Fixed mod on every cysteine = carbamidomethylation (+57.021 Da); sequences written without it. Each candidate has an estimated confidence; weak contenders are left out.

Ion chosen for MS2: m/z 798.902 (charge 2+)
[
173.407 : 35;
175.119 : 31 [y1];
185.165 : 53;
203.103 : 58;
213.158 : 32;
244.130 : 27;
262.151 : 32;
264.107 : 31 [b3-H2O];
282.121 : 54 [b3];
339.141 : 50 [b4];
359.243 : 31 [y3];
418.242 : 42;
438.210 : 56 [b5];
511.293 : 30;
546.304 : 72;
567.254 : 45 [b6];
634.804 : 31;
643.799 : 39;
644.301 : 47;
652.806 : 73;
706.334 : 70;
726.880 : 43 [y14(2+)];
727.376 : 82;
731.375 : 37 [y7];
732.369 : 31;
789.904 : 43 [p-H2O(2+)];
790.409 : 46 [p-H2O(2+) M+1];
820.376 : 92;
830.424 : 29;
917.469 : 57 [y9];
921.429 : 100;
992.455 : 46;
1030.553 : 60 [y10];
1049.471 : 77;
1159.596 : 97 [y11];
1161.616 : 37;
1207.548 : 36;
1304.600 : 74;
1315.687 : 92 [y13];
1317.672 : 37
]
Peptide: SGHGVELSVAGEDLAR [99%]
Modifications: none; Formula: C66H109N21O25; Monoisotopic mass: 1595.7903 Da; Species: Ferrimicrobium acidiphilum; Residues the ladder does not order: S1-G2, S8-V9, A10-D13, L14-A15
Likely also present: LVNGVMTCESPGTGATNCGAGVSR, 3+, precursor 799.03. Ions: 213.158 b2; 262.151 y2; 418.242 y4; 546.304 y6; 706.334 y7; 820.376 y8; 992.455 y10; 1207.548 y13; 1304.600 y14

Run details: Material from Ferrimicrobium acidiphilum DSM 19497 was analysed. Sample conditions: strain: DSM 19497; material: cells. Proteins were cut into peptides with trypsin. MS instrument: Orbitrap Fusion | fragmentation: HCD.